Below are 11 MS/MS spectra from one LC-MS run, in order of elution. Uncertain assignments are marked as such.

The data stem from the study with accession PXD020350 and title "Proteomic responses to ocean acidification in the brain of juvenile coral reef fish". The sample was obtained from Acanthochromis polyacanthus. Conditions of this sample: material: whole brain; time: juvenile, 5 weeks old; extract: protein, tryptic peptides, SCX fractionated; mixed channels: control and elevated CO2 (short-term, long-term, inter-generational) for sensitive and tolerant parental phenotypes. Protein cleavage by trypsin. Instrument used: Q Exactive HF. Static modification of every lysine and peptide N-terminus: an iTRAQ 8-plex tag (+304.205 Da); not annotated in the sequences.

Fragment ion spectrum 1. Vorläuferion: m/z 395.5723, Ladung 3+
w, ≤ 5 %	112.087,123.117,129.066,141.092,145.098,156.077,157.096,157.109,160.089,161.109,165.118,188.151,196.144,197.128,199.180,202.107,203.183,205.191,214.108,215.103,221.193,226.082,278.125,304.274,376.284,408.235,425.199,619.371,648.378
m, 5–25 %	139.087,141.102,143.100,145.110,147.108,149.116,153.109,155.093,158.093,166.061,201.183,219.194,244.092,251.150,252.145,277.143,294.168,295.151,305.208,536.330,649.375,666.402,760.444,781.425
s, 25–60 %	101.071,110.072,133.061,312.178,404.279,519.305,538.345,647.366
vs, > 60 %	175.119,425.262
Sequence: VDQLIHR (0.99)
Cleavages seen: 6 of 6; Observed mass: 1183.695 Da
Ion assignments: 101.071 imm(Q), 110.072 imm(H), 112.087 imm(R-NH3), 157.109 y1-H2O, 158.093 y1-NH3, 175.119 y1, 244.092 DQ internal, 251.150 IH internal, 294.168 y2-H2O, 295.151 y2-NH3, 312.178 y2, 376.284 a1, 404.279 b1, 408.235 y3-NH3, 425.262 y3, 519.305 b2, 538.345 y4, 619.371 a3, 647.366 b3, 649.375 y5-NH3, 666.402 y5, 760.444 b4, 781.425 y6

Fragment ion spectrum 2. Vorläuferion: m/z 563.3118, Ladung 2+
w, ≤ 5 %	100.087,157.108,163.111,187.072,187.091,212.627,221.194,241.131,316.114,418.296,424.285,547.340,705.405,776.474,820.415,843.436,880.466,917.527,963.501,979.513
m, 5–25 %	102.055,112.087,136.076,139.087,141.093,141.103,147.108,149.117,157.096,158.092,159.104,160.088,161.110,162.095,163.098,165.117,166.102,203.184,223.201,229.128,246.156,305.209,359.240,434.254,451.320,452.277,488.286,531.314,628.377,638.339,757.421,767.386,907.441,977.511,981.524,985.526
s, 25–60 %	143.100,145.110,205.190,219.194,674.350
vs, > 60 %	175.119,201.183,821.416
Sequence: FGEEIAR (0.99)
Cleavages seen: 5 of 6; Species: Acanthochromis polyacanthus; Observed mass: 1124.609 Da
Ion assignments: 102.055 imm(E), 112.087 imm(R-NH3), 157.108 y1-H2O, 158.092 y1-NH3, 175.119 y1, 229.128 y2-NH3, 246.156 y2, 316.114 GEE internal, 359.240 y3, 424.285 a1, 452.277 b1, 488.286 y4, 638.339 b3, 674.350 y6, 767.386 b4, 880.466 b5

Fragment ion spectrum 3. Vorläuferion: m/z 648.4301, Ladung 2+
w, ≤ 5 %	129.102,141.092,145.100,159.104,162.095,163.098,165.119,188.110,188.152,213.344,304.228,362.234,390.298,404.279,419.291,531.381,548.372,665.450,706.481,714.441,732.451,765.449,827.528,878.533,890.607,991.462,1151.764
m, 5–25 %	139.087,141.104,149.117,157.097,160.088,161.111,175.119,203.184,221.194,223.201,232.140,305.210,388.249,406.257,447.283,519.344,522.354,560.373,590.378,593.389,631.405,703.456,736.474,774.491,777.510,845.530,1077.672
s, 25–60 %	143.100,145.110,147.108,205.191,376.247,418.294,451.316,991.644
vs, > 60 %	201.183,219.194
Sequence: TLAIAAK (0.80); TLALAAK (0.15)
The sequence fits with Ile and with Leu.
Observed mass: 1294.846 Da
Ion assignments under the best match: 305.210 cleaved tag, 406.257 b1, 451.316 y1, 519.344 b2, 522.354 y2, 590.378 b3, 593.389 y3, 703.456 b4, 706.481 y4, 774.491 b5, 777.510 y5, 827.528 b6-H2O, 845.530 b6, 890.607 y6

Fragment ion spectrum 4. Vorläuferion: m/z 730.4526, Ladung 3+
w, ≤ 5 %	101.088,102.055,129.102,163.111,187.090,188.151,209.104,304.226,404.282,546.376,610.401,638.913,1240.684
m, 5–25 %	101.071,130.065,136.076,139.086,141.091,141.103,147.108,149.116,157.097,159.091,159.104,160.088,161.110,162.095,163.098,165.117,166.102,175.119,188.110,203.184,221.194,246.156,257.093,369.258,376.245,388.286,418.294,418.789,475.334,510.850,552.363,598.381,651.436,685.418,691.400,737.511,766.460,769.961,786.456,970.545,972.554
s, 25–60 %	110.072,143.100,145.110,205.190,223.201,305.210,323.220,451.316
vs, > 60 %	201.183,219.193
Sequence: KVLAAQGFDVTK (0.90)
Cleavages seen: 11 of 11; Species: Acanthochromis polyacanthus; Observed mass: 2188.336 Da
Ion assignments: 101.071 imm(Q), 305.210 cleaved tag, 369.258 b1²⁺, 418.789 b2²⁺, 451.316 y1, 475.334 b3²⁺, 510.850 b4²⁺, 546.376 b5²⁺, 552.363 y2, 610.401 b6²⁺, 638.913 b7²⁺, 651.436 y3, 737.511 b1, 766.460 y4, 769.961 b9²⁺, 970.545 y6, 1240.684 y9

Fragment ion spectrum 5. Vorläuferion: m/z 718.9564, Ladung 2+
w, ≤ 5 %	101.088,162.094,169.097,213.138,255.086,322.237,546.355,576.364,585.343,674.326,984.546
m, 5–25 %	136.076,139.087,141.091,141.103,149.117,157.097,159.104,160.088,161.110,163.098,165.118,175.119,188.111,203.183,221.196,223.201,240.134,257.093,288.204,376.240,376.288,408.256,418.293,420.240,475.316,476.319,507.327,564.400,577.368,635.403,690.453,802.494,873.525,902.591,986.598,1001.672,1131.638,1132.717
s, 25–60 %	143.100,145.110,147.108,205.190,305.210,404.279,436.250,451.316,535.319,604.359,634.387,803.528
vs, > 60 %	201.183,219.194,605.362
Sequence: MVVPAALK (0.99)
Cleavages seen: 5 of 7; Observed mass: 1435.898 Da
Ion assignments: 240.134 PAA internal, 305.210 cleaved tag, 408.256 a1, 436.250 b1, 451.316 y1, 507.327 a2, 535.319 b2, 564.400 y2, 634.387 b3, 803.528 y5, 873.525 b6, 902.591 y6, 986.598 b7, 1001.672 y7

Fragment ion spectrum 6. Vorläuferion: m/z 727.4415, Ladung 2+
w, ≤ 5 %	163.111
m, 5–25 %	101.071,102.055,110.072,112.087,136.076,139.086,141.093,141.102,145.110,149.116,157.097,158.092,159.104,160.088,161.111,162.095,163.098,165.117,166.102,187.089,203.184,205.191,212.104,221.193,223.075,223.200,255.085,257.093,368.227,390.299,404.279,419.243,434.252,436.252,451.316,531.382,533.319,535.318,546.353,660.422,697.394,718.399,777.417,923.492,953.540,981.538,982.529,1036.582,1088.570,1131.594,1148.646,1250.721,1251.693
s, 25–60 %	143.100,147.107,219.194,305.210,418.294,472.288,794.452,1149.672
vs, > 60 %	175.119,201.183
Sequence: ILEPPQSPLR (0.90)
Cleavages seen: 6 of 9; Species: Acanthochromis polyacanthus; Observed mass: 1452.868 Da
Ion assignments: 101.071 imm(Q), 102.055 imm(E), 112.087 imm(R-NH3), 158.092 y1-NH3, 175.119 y1, 305.210 cleaved tag, 368.227 y3-NH3, 390.299 a1, 418.294 b1, 472.288 y4, 531.382 b2, 660.422 b3, 697.394 y6, 777.417 y7-NH3, 794.452 y7, 923.492 y8, 1036.582 y9, 1148.646 b8-H2O

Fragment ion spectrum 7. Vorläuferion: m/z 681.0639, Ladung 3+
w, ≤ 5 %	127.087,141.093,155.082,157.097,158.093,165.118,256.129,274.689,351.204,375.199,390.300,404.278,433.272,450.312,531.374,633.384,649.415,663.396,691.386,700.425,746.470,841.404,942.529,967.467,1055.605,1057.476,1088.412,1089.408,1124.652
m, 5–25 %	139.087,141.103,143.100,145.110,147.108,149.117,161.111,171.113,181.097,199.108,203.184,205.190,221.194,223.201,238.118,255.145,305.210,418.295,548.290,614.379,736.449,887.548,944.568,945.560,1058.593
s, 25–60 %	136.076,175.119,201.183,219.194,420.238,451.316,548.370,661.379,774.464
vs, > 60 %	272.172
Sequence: DQLLLGPTYSTPK (0.99)
Cleavages seen: 10 of 12; Observed mass: 2040.170 Da
Ion assignments: 136.076 imm(Y), 238.118 GPT-H2O internal, 256.129 GPT internal, 274.689 y2²⁺, 305.210 cleaved tag, 420.238 b1, 451.316 y1, 548.290 b2, 548.370 y2, 633.384 a3, 649.415 y3, 661.379 b3, 736.449 y4, 746.470 a4, 774.464 b4, 887.548 b5, 944.568 b6, 1124.652 b8-H2O

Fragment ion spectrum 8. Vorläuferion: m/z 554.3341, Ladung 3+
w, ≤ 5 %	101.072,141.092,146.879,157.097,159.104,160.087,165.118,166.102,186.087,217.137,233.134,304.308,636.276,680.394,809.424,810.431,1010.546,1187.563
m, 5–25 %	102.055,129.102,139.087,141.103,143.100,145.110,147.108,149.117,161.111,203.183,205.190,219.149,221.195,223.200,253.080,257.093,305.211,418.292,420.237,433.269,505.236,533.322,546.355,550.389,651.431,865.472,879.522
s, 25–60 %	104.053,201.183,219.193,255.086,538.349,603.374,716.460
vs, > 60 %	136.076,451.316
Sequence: IGQLYMISK (0.98)
Cleavages seen: 7 of 8; Observed mass: 1659.980 Da
Ion assignments: 101.072 imm(Q), 104.053 imm(M), 136.076 imm(Y), 186.087 GQ internal, 305.211 cleaved tag, 418.292 b1, 451.316 y1, 538.349 y2, 603.374 b3, 651.431 y3, 716.460 b4, 879.522 b5, 1010.546 b6

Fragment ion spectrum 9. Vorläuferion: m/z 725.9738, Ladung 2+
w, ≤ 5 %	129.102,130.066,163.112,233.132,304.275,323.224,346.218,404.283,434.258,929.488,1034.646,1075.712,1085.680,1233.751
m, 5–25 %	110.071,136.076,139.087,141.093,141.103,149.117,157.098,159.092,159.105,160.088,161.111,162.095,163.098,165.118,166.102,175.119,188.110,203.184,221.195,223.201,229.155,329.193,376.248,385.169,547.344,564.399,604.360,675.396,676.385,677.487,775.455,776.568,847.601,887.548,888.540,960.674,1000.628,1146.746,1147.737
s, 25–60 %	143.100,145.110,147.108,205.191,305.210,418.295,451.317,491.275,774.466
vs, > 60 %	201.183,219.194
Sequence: ADLAVLLK (0.99)
Cleavages seen: 7 of 7; Observed mass: 1449.933 Da
Ion assignments: 305.210 cleaved tag, 376.248 b1, 451.317 y1, 491.275 b2, 564.399 y2, 604.360 b3, 675.396 b4, 677.487 y3, 774.466 b5, 847.601 y5, 887.548 b6, 960.674 y6, 1000.628 b7, 1075.712 y7

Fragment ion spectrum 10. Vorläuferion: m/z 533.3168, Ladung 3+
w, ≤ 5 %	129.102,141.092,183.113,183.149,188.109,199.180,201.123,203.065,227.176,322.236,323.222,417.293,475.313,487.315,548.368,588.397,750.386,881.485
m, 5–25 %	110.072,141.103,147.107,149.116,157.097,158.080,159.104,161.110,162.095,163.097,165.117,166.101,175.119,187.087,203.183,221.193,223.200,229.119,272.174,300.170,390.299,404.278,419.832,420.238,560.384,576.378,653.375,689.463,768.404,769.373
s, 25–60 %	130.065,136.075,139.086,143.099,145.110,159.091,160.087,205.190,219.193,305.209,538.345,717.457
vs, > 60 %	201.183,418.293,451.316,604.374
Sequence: LWLLDDSK (0.99)
Cleavages seen: 7 of 7; Species: Acanthochromis polyacanthus; Observed mass: 1596.929 Da
Ion assignments: 159.091 imm(W), 305.209 cleaved tag, 390.299 a1, 418.293 b1, 451.316 y1, 538.345 y2, 576.378 a2, 604.374 b2, 653.375 y3, 689.463 a3, 717.457 b3, 750.386 y4-H2O, 768.404 y4, 881.485 y5

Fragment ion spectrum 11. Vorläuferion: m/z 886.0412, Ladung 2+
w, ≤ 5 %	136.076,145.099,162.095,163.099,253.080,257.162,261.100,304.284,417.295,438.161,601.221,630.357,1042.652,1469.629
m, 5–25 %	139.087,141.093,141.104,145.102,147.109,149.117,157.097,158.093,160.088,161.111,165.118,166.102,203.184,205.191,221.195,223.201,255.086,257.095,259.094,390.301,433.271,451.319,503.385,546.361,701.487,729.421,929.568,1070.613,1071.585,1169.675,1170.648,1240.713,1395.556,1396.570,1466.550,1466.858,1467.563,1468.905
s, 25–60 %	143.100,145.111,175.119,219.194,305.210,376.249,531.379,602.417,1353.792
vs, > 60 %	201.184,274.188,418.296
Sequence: LLAVNNIVLQDVR (0.99)
Cleavages seen: 9 of 12; Observed mass: 1770.068 Da
Ion assignments: 158.093 y1-NH3, 175.119 y1, 257.162 y2-NH3, 274.188 y2, 305.210 cleaved tag, 390.301 a1, 418.296 b1, 503.385 a2, 531.379 b2, 602.417 b3, 630.357 y5, 701.487 b4, 729.421 y6, 929.568 b6, 1042.652 b7, 1070.613 y9, 1169.675 y10, 1240.713 y11, 1353.792 y12